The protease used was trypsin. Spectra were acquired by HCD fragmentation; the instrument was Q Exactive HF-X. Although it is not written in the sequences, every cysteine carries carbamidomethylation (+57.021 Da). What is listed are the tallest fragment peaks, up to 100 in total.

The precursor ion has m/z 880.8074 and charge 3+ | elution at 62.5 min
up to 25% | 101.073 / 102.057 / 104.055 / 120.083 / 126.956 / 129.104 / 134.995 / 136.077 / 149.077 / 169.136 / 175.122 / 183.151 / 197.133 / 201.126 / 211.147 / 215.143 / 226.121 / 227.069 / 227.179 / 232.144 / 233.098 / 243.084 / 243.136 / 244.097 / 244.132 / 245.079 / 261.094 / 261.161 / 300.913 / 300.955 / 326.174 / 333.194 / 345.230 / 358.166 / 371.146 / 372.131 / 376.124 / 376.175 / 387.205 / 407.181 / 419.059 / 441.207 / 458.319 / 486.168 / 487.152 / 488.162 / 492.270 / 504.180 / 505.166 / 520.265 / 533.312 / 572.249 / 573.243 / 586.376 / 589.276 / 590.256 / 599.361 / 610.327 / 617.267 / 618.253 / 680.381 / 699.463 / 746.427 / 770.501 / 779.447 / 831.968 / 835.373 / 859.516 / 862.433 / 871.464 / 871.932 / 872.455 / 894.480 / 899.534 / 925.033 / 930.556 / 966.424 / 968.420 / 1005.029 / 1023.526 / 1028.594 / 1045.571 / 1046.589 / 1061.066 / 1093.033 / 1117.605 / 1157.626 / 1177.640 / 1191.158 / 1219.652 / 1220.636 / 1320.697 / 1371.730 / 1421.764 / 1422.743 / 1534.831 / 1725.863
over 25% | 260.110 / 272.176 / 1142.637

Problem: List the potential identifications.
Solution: MQFILDTEKITYEEEALQIIGR [99%]

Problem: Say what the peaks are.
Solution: {"y1": 175.122, "y2": 232.144, "y3": 345.230, "y4": 458.319, "y5": 586.376, "y6": 699.463, "y7": 770.501, "y8": 899.534, "y9": 1028.594, "y10": 1157.626, "y12": 1421.764, "y13": 1534.831, "y14^2": 831.968, "y18^2": 1061.066, "y19^2": 1117.605, "y20^2": 1191.158, "b2": 260.110, "b3": 407.181, "b4": 520.265, "b10": 1219.652, "b10^2": 610.327, "b11": 1320.697, "b2-17": 243.084, "b14-18^2": 862.433, "a4": 492.270, "imm Q": 101.073, "imm E": 102.057, "imm M": 104.055, "imm F": 120.083, "imm Y": 136.077}
Apparently also in the isolation window: EMQDIPDALFIVDPR [z=2] - b2 261.094, y2 272.176, y3 387.205, b4 504.180, y5 599.361, b5 617.267, y6 746.427, y7 859.516, y8 930.556, y10 1142.637